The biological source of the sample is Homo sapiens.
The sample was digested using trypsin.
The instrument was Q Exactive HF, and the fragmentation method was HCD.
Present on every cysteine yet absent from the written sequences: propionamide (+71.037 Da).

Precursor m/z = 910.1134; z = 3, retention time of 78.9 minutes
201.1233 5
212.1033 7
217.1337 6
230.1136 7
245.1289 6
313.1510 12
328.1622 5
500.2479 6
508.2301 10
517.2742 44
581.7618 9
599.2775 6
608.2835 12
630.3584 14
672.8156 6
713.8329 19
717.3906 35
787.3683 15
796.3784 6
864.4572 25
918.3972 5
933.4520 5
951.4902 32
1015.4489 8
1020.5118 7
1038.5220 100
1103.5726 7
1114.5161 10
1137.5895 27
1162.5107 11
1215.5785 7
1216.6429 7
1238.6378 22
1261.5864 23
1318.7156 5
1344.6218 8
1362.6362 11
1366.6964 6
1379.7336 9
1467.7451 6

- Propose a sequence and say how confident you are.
  FPPEHPVENDVTQTVSSFSLPASSR
Assignment confidence: 99%

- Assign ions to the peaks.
  201.1233 → internal VT
212.1033 → internal TQ-H2O
217.1337 → a2
230.1136 → internal TQ
245.1289 → b2
500.2479 → y5-NH3
517.2742 → y5
581.7618 → b10++
608.2835 → b5
630.3584 → y6
672.8156 → b12-H2O++
717.3906 → y7
787.3683 → b14-H2O++
796.3784 → b14++
864.4572 → y8
933.4520 → b8
951.4902 → y9
1020.5118 → y10-H2O
1038.5220 → y10
1137.5895 → y11
1162.5107 → b10
1238.6378 → y12
1261.5864 → b11
1344.6218 → b12-H2O
1362.6362 → b12
1366.6964 → y13
1467.7451 → y14

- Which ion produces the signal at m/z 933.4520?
  It is b8 at m/z 933.4520: the first 8 residues (FPPEHPVE), charge 1+.